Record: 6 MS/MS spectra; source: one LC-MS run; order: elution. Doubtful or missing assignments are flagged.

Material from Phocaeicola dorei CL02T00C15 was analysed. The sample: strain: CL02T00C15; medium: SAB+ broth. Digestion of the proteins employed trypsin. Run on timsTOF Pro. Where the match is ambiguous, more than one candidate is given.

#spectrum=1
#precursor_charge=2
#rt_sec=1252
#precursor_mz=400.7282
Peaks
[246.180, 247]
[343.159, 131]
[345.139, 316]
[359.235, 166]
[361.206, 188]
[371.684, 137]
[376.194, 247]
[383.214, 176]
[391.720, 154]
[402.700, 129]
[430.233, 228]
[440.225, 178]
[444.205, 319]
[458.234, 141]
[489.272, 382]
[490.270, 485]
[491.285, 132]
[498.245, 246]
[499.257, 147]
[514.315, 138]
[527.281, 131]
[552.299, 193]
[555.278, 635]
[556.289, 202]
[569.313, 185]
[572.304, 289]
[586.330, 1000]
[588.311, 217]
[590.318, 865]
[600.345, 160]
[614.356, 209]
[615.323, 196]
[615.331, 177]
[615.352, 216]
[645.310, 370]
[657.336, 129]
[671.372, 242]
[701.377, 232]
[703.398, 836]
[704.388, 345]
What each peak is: y2 246.180, y3 361.206, y4 489.272, y5 590.318, y6 703.398, b5 555.278, y5-H2O 572.304, a5 527.281, precursor-H2O^2 391.720, internal QDV 343.159, internal TQD 345.139
Ranked matches:
  PLTQDVK - highly likely, 85%
  another sequence or form - less likely, 15%
Intensity explained: 38%
Bond coverage: 5 of 6

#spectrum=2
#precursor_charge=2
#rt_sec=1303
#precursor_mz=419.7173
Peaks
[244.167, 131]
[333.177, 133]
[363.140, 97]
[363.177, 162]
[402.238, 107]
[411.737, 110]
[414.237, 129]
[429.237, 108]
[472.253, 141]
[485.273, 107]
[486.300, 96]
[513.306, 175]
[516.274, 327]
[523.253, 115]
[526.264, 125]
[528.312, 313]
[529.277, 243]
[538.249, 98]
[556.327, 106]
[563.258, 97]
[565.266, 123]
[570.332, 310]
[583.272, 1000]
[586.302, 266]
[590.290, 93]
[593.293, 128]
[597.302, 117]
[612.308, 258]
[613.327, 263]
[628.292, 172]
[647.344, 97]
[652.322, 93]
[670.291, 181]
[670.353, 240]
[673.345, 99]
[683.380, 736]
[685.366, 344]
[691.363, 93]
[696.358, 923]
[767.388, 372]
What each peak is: y3 333.177, y5 583.272, y6 696.358, y7 767.388, y5-H2O 565.266
Ranked matches:
  AAIYSGEK - more likely than not, 75%
  another sequence or form - less likely, 25%

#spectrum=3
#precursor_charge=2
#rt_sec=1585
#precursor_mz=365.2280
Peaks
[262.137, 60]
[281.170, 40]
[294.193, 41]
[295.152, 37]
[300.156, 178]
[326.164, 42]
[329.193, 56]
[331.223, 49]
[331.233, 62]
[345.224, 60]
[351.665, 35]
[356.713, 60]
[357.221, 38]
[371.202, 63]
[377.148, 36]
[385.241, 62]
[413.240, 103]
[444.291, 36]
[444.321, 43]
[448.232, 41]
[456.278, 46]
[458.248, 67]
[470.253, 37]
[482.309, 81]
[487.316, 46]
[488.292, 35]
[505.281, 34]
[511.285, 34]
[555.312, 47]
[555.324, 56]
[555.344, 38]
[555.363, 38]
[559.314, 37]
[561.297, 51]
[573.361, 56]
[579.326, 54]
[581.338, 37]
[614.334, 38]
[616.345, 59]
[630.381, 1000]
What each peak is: y3 331.233, y4 444.321, y5 573.361, y6 630.381, y5-H2O 555.344, precursor-NH3^2 356.713, internal GEL 300.156, internal GELI 413.240
Ranked matches:
  VGELIAK - more likely than not, 70%
  another sequence or form - less likely, 30%

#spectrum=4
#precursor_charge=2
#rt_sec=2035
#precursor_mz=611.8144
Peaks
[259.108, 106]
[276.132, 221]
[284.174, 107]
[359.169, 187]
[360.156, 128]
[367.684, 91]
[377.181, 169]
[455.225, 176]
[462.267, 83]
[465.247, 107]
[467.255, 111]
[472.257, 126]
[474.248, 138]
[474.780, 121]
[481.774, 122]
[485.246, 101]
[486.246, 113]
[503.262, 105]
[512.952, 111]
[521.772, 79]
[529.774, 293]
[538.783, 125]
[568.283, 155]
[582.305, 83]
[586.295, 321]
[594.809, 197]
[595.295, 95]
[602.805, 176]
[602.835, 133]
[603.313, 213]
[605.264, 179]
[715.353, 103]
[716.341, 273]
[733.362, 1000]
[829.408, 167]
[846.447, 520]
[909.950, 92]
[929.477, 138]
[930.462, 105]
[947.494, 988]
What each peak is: nothing assigned
Ranked matches: unknown

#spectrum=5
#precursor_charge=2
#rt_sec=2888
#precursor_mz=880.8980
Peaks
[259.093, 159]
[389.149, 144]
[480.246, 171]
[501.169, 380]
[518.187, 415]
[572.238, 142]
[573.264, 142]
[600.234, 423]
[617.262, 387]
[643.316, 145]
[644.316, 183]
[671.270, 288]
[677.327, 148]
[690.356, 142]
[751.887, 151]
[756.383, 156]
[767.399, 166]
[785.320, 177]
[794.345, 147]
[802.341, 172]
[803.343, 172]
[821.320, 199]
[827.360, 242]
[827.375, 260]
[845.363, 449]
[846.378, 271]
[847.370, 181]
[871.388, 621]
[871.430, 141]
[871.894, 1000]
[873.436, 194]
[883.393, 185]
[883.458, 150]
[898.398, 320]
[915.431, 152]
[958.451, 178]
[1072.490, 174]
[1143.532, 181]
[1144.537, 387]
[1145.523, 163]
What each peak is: nothing assigned
Ranked matches: no confident match
Seems to contain ions of: QMEEVANISDYFADK, 2+, precursor 880.40. Ions: b3 389.149, y4 480.246, b5 617.262, b7 802.341, y7 845.363, y8 958.451, y9 1072.490, y10 1143.532

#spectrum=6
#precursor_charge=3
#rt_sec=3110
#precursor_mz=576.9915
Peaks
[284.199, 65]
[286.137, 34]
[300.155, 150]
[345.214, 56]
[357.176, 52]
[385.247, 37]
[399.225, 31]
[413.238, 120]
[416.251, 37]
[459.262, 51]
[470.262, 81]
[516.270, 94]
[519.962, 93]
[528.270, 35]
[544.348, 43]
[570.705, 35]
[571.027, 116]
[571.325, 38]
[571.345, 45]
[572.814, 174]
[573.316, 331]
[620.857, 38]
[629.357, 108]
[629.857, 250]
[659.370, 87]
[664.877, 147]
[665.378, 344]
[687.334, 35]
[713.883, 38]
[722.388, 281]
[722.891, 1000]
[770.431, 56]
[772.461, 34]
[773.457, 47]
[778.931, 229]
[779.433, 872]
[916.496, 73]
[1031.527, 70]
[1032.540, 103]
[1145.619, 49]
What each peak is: nothing assigned
Ranked matches: unidentified
Seems to contain ions of: GIIDAILDGSIDKAPTK, 3+, precursor 576.32. Ions: b3 284.199, y3 345.214, b4 399.225, y4 416.251, b5 470.262, y5 544.348, y6 659.370, y7 772.461